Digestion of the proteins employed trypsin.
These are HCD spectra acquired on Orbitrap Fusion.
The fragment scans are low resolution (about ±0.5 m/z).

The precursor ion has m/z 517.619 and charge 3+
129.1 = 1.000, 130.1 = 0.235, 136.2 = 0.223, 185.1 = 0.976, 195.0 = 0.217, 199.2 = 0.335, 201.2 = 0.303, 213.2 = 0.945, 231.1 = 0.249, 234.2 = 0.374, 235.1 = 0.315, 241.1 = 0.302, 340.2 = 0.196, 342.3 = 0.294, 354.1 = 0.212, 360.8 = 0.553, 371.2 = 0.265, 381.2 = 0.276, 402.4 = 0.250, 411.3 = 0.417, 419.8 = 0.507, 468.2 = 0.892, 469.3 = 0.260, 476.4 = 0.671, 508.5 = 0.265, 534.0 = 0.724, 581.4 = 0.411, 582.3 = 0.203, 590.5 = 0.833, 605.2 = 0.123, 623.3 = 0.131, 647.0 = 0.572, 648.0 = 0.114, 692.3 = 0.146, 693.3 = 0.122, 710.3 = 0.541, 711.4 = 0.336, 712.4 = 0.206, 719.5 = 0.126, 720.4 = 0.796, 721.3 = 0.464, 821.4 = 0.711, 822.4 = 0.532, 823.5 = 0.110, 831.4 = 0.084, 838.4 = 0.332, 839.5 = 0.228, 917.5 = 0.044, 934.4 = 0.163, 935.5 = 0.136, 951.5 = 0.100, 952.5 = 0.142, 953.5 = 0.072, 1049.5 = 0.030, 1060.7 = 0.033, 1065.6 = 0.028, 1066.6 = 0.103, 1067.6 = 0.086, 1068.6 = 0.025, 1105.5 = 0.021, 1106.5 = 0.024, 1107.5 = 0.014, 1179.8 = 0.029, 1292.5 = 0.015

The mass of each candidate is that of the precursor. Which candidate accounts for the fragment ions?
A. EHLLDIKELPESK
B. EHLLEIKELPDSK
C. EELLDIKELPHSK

Answer: C
b and y ions matched in the spectrum: 5 for A, 3 for B and 16 for C.

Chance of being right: 99%
Ion assignments: y2 234.2, y3 371.2, y4 468.2, y5 581.4, y6 710.3, y7 838.4, y7++ 419.8, y8 951.5, y8++ 476.4, y9 1066.6, y9++ 534.0, y10 1179.8, y10++ 590.5, y11++ 647.0, y1-H2O 129.1, y6-H2O 692.3, y9-NH3 1049.5, b2-H2O 241.1, b8-H2O 952.5, b9-H2O 1065.6, a2 231.1, b3-H2O or y3-NH3 354.1, y4 isotope 469.3, y7 isotope 839.5, y9 isotope 1067.6